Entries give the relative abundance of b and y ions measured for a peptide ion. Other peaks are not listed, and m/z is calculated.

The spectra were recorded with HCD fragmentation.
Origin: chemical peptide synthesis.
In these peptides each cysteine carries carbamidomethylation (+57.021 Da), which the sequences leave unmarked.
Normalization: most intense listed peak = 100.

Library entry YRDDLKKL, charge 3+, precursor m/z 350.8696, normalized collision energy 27
132.102|4 <y1>
194.650|2 <y3++>
251.192|75 <y4++>
260.197|11 <y2>
275.616|5 <b4++>
308.705|4 <y5++>
320.172|3 <b2>
388.292|39 <y3>
435.199|11 <b3>
444.269|3 <y7++>
460.253|6 <b7++>
501.376|2 <y4>
550.226|100 <b4>
663.310|6 <b5>
791.405|11 <b6>

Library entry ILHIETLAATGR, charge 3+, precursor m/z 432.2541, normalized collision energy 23
167.098|2 <y3++>
175.119|2 <y1>
202.616|7 <y4++>
227.175|1 <b2>
232.140|11 <y2>
238.135|11 <y5++>
294.677|4 <y6++>
303.684|2 <b5++>
333.188|46 <y3>
345.201|5 <y7++>
354.208|8 <b6++>
364.234|6 <b3>
404.225|90 <y4>
410.750|6 <b7++>
446.269|6 <b8++>
475.262|100 <y5>
477.318|4 <b4>
534.793|3 <y10++>
588.346|5 <y6>
591.336|2 <y11++>
606.361|9 <b5>
689.394|24 <y7>
707.409|50 <b6>
820.493|14 <b7>
891.530|8 <b8>
962.567|1 <b9>

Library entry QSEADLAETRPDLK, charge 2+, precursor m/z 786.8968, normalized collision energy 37
147.113|37 <y1>
216.098|20 <b2>
260.197|46 <y2>
345.140|14 <b3>
472.277|26 <y4>
628.378|10 <y5>
729.425|54 <y6>
858.468|45 <y7>
929.505|100 <y8>
1042.589|61 <y9>
1157.616|52 <y10>
1228.653|40 <y11>
1313.597|18 <b12>
1357.696|24 <y12>
1444.728|13 <y13>

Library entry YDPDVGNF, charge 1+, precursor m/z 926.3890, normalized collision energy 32
279.098|45 <b2>
280.129|15 <y2>
337.151|13 <y3>
436.219|19 <y4>
491.177|33 <b4>
590.246|57 <b5>
647.267|19 <b6>
648.299|100 <y6>
761.310|14 <b7>

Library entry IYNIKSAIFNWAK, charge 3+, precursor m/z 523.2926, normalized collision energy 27
147.113|7 <y1>
218.150|6 <y2>
277.155|15 <b2>
333.174|5 <y5++>
389.716|3 <y6++>
391.198|10 <b3>
395.727|2 <b7++>
404.229|6 <y3>
504.282|3 <b4>
518.272|15 <y4>
532.798|16 <y9++>
589.340|8 <y10++>
646.362|80 <y11++>
665.341|37 <y5>
727.893|100 <y12++>
778.425|10 <y6>
790.446|13 <b7>
849.462|7 <y7>
903.530|4 <b8>
936.494|28 <y8>
1064.589|12 <y9>
1164.641|1 <b10>

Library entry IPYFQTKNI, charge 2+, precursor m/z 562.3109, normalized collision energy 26
132.102|2 <y1>
211.144|9 <b2>
246.145|10 <y2>
374.207|3 <b3>
374.240|1 <y3>
439.742|1 <b7++>
457.243|3 <y7++>
475.287|5 <y4>
496.764|9 <b8++>
505.769|100 <y8++>
521.276|2 <b4>
603.346|5 <y5>
649.334|3 <b5>
750.414|14 <y6>
878.477|13 <b7>
913.478|17 <y7>
992.520|2 <b8>
1010.531|18 <y8>

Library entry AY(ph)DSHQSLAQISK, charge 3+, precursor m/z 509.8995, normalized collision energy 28
147.113|71 <y1>
234.145|56 <y2>
315.074|37 <b2>
347.229|30 <y3>
391.629|73 <b6++>
430.101|14 <b3>
435.145|39 <b7++>
475.287|10 <y4>
527.206|15 <b9++>
546.325|48 <y5>
549.799|18 <y10++>
591.235|12 <b10++>
607.312|93 <y11++>
654.192|45 <b5>
659.409|30 <y6>
728.827|100 <y12++>
746.441|81 <y7>
869.283|13 <b7>
874.499|17 <y8>
1053.404|28 <b9>
1181.462|19 <b10>

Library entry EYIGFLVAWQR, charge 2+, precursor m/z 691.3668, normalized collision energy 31
175.119|20 <y1>
293.113|54 <b2>
303.178|10 <y2>
463.219|4 <b4>
489.257|18 <y3>
560.294|54 <y4>
610.287|6 <b5>
659.362|59 <y5>
772.446|56 <y6>
919.515|27 <y7>
976.536|100 <y8>
1089.620|34 <y9>

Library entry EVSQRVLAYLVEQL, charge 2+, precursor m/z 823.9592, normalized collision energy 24
132.102|3 <y1>
229.118|14 <b2>
260.160|63 <y2>
389.203|52 <y3>
442.253|3 <b8++>
488.271|27 <y4>
523.785|32 <b9++>
580.327|74 <b10++>
600.310|4 <b5>
601.356|32 <y5>
602.358|5 <y10++>
629.861|49 <b11++>
694.383|28 <b12++>
699.378|10 <b6>
709.904|2 <y12++>
758.412|14 <b13++>
764.419|18 <y6>
812.462|37 <b7>
835.456|10 <y7>
883.500|44 <b8>
948.540|3 <y8>
1046.563|70 <b9>
1159.647|74 <b10>
1203.710|1 <y10>
1258.715|100 <b11>
1387.758|60 <b12>
1418.800|1 <y12>

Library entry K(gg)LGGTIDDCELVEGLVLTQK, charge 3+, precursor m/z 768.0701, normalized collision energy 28
147.113|8 <y1>
275.171|11 <y2>
356.229|12 <b2>
376.219|47 <y3>
400.219|2 <b7++>
413.251|4 <b3>
457.733|4 <b8++>
470.272|3 <b4>
489.303|38 <y4>
493.798|3 <y9++>
537.748|4 <b9++>
571.320|8 <b5>
588.372|28 <y5>
602.269|24 <b10++>
658.811|23 <b11++>
684.404|14 <b6>
701.456|13 <y6>
708.345|5 <b12++>
758.477|84 <y7>
772.867|3 <b13++>
799.431|12 <b7>
801.377|8 <b14++>
857.919|3 <b15++>
887.520|100 <y8>
907.454|1 <b16++>
914.458|14 <b8>
986.588|53 <y9>
1074.488|7 <b9>
1099.672|15 <y10>
1203.531|33 <b10>
1228.715|5 <y11>
1316.615|16 <b11>
1415.683|3 <b12>

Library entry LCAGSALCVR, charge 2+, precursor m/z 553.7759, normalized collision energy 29
175.119|3 <y1>
274.122|26 <b2>
345.159|5 <b3>
434.218|5 <y3>
497.234|12 <y9++>
547.302|8 <y4>
618.339|8 <y5>
705.371|9 <y6>
762.393|49 <y7>
833.430|100 <y8>
993.460|9 <y9>